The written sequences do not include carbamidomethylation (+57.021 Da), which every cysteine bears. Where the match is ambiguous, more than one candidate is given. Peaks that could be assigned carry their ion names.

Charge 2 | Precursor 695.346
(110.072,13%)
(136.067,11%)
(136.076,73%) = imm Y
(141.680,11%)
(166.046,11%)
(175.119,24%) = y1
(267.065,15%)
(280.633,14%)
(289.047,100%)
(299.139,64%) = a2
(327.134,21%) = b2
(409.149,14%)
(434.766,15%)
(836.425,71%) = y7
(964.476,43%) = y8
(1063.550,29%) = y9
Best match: YYVQYNTSPVR (good)
Formula: C64H92N16O19 | Intensity explained: 61% | Bond coverage: 4 of 10 | Measured neutral mass: 1388.677 Da

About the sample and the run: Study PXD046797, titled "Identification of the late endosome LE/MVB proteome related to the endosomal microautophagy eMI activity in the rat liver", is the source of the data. Sample organism: Rattus norvegicus. Protein digestion was performed with trypsin.